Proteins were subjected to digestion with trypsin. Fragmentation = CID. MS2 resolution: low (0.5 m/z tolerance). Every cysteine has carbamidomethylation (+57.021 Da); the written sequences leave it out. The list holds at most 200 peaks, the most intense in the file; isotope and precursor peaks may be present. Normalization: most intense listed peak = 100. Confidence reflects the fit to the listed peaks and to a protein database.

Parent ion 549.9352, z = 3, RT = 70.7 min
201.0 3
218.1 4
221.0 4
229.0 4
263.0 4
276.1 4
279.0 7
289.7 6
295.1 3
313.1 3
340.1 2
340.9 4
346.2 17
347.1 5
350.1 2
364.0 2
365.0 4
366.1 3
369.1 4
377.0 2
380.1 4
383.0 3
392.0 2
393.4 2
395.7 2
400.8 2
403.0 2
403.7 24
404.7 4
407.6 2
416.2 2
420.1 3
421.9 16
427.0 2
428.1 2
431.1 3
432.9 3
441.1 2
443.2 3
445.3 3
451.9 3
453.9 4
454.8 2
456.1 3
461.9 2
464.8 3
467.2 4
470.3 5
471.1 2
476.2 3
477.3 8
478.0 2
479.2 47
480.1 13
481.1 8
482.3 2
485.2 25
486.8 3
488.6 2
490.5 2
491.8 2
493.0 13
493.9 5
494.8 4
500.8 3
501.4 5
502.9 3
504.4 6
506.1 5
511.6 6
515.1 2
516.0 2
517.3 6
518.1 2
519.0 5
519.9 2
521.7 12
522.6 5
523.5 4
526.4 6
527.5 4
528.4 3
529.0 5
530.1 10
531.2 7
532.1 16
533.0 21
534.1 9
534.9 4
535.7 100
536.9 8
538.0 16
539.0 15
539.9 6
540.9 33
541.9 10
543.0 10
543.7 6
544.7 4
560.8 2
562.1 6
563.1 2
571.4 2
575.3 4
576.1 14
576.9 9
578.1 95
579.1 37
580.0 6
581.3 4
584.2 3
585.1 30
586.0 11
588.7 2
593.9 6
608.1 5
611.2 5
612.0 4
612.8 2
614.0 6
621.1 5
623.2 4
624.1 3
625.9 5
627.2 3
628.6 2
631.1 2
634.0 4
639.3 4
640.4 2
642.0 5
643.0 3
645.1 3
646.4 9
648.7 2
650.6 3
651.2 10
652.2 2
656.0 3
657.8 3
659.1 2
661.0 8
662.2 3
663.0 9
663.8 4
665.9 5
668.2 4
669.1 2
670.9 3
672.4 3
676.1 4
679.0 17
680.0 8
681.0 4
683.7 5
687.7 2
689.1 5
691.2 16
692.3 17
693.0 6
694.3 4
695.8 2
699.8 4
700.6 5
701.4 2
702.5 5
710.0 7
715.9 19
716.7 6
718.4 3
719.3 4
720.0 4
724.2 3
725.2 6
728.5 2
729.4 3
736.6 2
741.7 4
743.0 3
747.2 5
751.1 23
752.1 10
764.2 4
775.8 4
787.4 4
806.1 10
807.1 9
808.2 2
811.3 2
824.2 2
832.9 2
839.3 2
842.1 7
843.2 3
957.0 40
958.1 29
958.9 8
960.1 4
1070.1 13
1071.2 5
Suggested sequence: YTVEDAYDIVNFAK
Chance of being right: 99%
Modified residues: none
Explained intensity: 44%
Measured neutral mass: 1646.784 Da
Peak assignments: b9++ (535.7), y5 (578.1), y4 or b8++ (479.2), b8 (957.0), y5 isotope (579.1), b10++ (585.1), b8 isotope (958.1), y8++ (485.2), y7++ (403.7), b13++ (751.1), b12++ (715.9), y6++ (346.2), b6 (679.0), y12++ (692.3), b7++ (421.9), y6 (691.2), b10-H2O++ (576.1), b4 (493.0), y7 (806.1), b6-H2O (661.0), b6 isotope (680.0), b7 (842.1), b4 isotope (493.9), b5 (608.1), y2 (218.1), y3 (365.0), b7 isotope (843.2), b6-H2O isotope (662.2)